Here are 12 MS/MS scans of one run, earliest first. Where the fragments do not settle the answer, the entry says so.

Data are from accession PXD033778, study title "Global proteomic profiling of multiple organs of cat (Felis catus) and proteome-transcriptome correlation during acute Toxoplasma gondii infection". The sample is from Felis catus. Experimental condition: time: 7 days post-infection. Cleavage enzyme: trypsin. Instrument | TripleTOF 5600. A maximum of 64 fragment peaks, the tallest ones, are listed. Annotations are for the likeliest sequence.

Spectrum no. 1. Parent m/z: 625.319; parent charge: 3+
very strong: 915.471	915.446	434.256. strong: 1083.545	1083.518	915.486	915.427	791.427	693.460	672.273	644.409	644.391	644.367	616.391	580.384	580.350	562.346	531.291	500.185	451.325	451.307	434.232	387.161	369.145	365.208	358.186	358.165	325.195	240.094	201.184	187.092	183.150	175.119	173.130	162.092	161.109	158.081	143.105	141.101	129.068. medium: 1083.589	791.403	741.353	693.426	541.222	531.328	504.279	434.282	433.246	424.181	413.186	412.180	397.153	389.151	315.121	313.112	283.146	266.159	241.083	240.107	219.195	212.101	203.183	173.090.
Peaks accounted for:
  175.12 y1
  412.18 PGQE internal
  413.19 M(ox)PAP internal
  434.26 b1
  504.28 y4
  616.39 a3
  644.39 b3
  791.43 b4
  915.45 y8
  1083.55 y10
Top candidate: (itraq8)-EPIM(ox)PAPGQEETVR
Estimated probability: 90%
Could also be: none in contention
Formula: C73[13C]7H132N21[15N]O27S; Theoretical neutral mass: 1872.9558 Da; Explained intensity: 23%; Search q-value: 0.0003

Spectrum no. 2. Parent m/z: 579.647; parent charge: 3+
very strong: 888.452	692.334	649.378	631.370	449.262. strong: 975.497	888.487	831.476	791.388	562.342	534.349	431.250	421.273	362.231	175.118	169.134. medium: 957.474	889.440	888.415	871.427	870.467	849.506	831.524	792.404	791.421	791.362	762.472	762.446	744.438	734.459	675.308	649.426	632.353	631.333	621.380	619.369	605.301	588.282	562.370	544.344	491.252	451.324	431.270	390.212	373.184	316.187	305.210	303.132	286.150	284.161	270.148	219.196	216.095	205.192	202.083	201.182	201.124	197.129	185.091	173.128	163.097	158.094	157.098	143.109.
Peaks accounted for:
  157.10 SP-CO internal
  158.09 y1-NH3
  169.13 PV-CO internal
  173.13 SL-CO internal
  175.12 y1
  185.09 SP internal
  197.13 PV internal
  201.12 SL internal
  202.08 SN internal
  284.16 SPV internal
  286.15 y2-NH3
  303.13 SNT internal
  305.21 whole tag
  362.23 b1
  373.18 y3-NH3
  390.21 y3
  421.27 a2
  431.25 b2-H2O
  449.26 b2
  491.25 y4
  534.35 a3
  544.34 b3-H2O
  562.34 b3
  588.28 y5-NH3
  605.30 y5
  631.37 b4-H2O
  649.38 b4
  675.31 y6-NH3
  692.33 y6
  762.47 b5
  791.39 y7
  831.48 b6-H2O
  849.51 b6
  871.43 y8-NH3
  888.45 y8
  957.47 y9-H2O
  975.50 y9
Top candidate: (itraq8)-GSLSLSPVSNTSQR
Estimated probability: 99%
Could also be: none in contention
Formula: C65[13C]7H125N22[15N]O26; Theoretical neutral mass: 1735.9371 Da; Explained intensity: 79%; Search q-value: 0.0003

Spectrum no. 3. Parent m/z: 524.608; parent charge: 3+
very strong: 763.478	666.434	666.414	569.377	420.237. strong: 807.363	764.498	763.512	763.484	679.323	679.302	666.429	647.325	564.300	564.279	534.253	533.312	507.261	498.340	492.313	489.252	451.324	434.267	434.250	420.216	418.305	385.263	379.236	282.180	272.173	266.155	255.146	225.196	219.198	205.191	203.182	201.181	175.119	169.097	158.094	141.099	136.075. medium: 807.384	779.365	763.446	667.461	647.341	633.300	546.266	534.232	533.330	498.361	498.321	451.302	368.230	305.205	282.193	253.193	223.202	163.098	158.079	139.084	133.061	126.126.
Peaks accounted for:
  136.08 imm. Y
  158.09 y1-NH3
  175.12 y1
  434.25 b1
  533.33 b2
  534.25 y4
  647.33 y5
Top candidate: (itraq8)-EVAGTYLC(cam)QAR
Estimated probability: 65%
Could also be: none in contention

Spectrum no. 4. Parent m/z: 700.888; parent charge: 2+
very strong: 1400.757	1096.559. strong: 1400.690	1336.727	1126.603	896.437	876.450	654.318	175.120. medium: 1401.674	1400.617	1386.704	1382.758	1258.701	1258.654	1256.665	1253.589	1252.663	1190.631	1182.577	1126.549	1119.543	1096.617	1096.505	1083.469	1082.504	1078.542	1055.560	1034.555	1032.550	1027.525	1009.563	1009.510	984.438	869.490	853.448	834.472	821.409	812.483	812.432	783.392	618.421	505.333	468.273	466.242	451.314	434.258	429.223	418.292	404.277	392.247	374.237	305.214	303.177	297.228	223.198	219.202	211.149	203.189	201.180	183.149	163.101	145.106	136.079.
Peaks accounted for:
  175.12 y1
  303.18 y2
  305.21 whole tag
  392.25 b1
  466.24 y3
  505.33 b2
  618.42 b3
  654.32 y5
  834.47 b5
  896.44 y7
Top candidate: (itraq8)-SLLESTYQR
Estimated probability: 90%
Could also be: none in contention
Formula: C54[13C]7H101N16[15N]O20; Theoretical neutral mass: 1399.7614 Da; Explained intensity: 14%; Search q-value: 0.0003

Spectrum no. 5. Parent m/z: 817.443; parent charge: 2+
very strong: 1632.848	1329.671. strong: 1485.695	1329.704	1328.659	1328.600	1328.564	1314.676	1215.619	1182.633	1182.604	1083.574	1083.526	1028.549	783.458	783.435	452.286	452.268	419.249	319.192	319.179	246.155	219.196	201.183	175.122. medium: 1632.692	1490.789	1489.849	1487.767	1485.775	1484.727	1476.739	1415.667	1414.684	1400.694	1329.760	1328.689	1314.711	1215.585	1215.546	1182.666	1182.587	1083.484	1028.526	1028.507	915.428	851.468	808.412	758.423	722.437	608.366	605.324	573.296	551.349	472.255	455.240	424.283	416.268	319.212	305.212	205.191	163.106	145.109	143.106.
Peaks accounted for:
  175.12 y1
  246.16 y2
  305.21 whole tag
  424.28 a1
  452.29 b1
  472.26 y4
  551.35 b2
  573.30 y5
  608.37 b3
  783.44 y7
  851.47 b5
  1083.53 y10
  1182.60 y11
Top candidate: (itraq8)-FVGNEPLTPEAR
Estimated probability: 99%
Could also be: none in contention
Formula: C66[13C]7H116N19[15N]O22; Theoretical neutral mass: 1632.8778 Da; Explained intensity: 21%; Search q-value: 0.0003

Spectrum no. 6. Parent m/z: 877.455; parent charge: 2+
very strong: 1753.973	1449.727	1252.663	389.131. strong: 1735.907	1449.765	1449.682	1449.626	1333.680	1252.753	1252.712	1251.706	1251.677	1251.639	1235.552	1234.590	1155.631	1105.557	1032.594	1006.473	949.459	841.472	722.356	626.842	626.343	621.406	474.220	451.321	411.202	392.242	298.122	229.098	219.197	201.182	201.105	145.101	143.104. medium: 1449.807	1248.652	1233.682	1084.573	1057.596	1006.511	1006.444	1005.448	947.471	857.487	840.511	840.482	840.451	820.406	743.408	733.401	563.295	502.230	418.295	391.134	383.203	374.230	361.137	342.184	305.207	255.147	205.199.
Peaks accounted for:
  255.15 y2-NH3
  342.18 y3-NH3
  392.24 b1
  563.30 y5
  722.36 b4
  733.40 y7
  1032.59 y10
  1248.65 b10
Top candidate: (itraq8)-STNDSVLAVGFSPR
Estimated probability: 90%
Could also be: none in contention
Formula: C69[13C]7H124N21[15N]O25; Theoretical neutral mass: 1752.9313 Da; Explained intensity: 8%; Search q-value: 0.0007

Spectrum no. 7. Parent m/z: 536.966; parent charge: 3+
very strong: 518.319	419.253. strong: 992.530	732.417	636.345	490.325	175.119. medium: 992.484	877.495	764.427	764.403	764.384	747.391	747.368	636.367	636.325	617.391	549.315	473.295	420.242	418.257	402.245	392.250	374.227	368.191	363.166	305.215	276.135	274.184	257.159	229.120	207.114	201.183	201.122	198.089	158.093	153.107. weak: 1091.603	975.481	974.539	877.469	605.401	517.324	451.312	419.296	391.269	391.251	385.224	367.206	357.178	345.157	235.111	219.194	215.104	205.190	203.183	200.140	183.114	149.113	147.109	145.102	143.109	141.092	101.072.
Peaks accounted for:
  101.07 imm. Q
  158.09 y1-NH3
  175.12 y1
  201.12 DL-CO internal
  215.10 VD internal
  229.12 DL internal
  257.16 y2-NH3
  274.18 y2
  276.14 FQ internal
  305.22 whole tag
  345.16 QSF-H2O internal
  357.18 DLQ internal
  363.17 QSF internal
  385.22 y3-NH3
  402.25 y3
  419.25 b1
  490.33 a2
  518.32 b2
  549.32 y4
  617.39 b3
  636.35 y5
  732.42 b4
  747.37 y6-NH3
  764.40 y6
  877.50 y7
  975.48 y8-NH3
  992.53 y8
Top candidate: (itraq8)-NVVDLQSFQVR
Estimated probability: 99%
Could also be: none in contention
Formula: C64[13C]7H117N20[15N]O21; Theoretical neutral mass: 1607.8938 Da; Explained intensity: 70%; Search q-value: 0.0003

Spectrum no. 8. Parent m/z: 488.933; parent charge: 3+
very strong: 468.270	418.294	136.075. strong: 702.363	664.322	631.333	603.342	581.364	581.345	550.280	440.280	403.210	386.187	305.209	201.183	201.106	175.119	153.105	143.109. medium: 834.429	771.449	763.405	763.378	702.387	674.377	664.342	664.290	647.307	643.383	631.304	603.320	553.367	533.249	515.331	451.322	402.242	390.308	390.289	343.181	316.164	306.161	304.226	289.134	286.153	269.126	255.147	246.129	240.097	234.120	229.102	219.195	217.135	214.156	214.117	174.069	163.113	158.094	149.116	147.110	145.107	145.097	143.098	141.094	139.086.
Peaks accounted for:
  136.08 imm. Y
  158.09 y1-NH3
  175.12 y1
  201.11 PM-CO internal
  214.12 VN internal
  229.10 PM internal
  289.13 y2-NH3
  306.16 y2
  386.19 y3-NH3
  403.21 y3
  440.28 a1
  468.27 b1
  533.25 y4-NH3
  550.28 y4
  603.34 a2
  631.33 b2
  647.31 y5-NH3
  664.32 y5
  674.38 a3
  702.39 b3
  763.41 y6
  834.43 y7
Top candidate: (itraq8)-YYAVNFPMR
Estimated probability: 90%
Could also be: none in contention
Formula: C62[13C]7H101N16[15N]O16S; Theoretical neutral mass: 1463.7538 Da; Explained intensity: 54%; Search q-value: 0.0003

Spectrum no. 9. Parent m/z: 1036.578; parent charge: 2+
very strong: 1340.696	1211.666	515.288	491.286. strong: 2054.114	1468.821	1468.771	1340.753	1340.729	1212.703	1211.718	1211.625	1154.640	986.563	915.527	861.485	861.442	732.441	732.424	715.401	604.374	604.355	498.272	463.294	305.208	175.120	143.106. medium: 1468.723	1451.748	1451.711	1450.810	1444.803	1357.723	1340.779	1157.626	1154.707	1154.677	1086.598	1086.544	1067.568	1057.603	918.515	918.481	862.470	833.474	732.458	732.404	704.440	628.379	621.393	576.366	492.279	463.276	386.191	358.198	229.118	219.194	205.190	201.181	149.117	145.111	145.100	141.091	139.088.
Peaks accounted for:
  175.12 y1
  463.29 a1
  491.29 b1
  498.27 y5-NH3
  515.29 y5
  604.37 b2
  628.38 y6
  704.44 a3
  715.40 y7
  732.44 b3
  861.49 b4
  915.53 y9
  918.52 b5
  986.56 y10
  1057.60 y11
  1086.60 b7
  1154.64 y12
  1157.63 b8
  1211.67 y13
  1340.73 y14
  1357.72 b10
  1451.75 y15-NH3
  1468.77 y15
Top candidate: (itraq8)-WLQEGPAASLSIPAATR
Estimated probability: 99%
Could also be: none in contention
Formula: C86[13C]7H150N25[15N]O27; Theoretical neutral mass: 2071.1369 Da; Explained intensity: 53%; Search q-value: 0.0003

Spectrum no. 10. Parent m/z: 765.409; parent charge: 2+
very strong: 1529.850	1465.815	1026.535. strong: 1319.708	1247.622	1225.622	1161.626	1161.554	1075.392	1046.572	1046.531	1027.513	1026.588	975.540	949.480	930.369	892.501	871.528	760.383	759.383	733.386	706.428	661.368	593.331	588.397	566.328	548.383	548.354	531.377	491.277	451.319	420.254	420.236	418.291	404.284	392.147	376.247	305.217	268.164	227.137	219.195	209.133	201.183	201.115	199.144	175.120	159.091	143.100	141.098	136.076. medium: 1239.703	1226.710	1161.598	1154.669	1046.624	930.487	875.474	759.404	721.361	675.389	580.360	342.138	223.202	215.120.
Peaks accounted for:
  159.09 imm. W
  175.12 y1
  420.24 b1
  491.28 b2
  593.33 y5
  706.43 y6
  875.47 y7-NH3
  892.50 y7
  975.54 y8-CH4SO
  1046.57 y9-CH4SO
Top candidate: (itraq8)-DAM(ox)WIGFITR
Estimated probability: 90%
Could also be: none in contention
Formula: C63[13C]7H108N17[15N]O18S; Theoretical neutral mass: 1528.8015 Da; Explained intensity: 16%; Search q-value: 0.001

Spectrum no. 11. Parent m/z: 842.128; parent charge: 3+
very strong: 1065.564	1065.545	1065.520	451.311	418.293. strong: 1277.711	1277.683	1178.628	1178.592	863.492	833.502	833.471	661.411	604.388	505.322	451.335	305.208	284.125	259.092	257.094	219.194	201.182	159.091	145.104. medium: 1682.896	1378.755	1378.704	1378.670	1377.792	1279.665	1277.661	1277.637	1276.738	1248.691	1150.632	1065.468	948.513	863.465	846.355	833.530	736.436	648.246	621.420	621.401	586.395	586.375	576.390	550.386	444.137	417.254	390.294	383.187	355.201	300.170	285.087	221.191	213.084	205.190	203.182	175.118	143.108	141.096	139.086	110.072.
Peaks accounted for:
  159.09 imm. W
  305.21 whole tag
  383.19 PDAV internal
  390.29 a1
  417.25 y5 2+
  418.29 b1
  451.31 y1
  505.32 b2
  550.39 y2
  576.39 a3
  586.40 b3-H2O
  604.39 b3
  621.42 y3
  661.41 b4
  736.44 y4
  833.50 y5
  863.47 b6
  948.51 y6
  1065.55 b8
  1178.63 b9
  1277.68 b10
Top candidate: (itraq8)-ISVGSDSDLVIWDPDAVK(itraq8)
Estimated probability: 99%
Could also be: none in contention
Formula: C99[13C]14H182N26[15N]2O36; Theoretical neutral mass: 2523.3682 Da; Explained intensity: 42%; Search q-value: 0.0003

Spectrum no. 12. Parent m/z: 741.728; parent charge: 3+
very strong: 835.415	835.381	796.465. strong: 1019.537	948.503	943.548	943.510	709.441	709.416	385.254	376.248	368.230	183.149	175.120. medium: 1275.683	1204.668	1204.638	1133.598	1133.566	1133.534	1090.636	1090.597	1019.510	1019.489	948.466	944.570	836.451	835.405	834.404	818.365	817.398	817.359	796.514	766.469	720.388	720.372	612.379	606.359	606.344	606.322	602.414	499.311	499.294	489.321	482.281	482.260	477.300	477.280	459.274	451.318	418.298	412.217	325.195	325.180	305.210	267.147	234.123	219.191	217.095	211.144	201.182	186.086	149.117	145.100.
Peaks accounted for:
  175.12 y1
  183.15 PL-CO internal
  186.09 AN internal
  211.14 PL internal
  368.23 y3-NH3
  376.25 b1
  385.25 y3
  412.22 SPLN internal
  477.30 b2
  482.28 y4-NH3
  499.29 y4
  606.34 b3
  612.38 y5
  709.44 y6
  720.39 b4
  796.47 y7
  817.40 b5-H2O
  835.42 b5
  943.55 y8
  948.50 b6
  1019.54 b7
  1090.60 y9
  1133.57 b8
  1204.64 y10
  1275.68 y11
Top candidate: (itraq8)-ATENDIANFFSPLNPIR
Estimated probability: 99%
Could also be: none in contention
Formula: C93[13C]7H155N26[15N]O30; Theoretical neutral mass: 2222.1638 Da; Explained intensity: 57%; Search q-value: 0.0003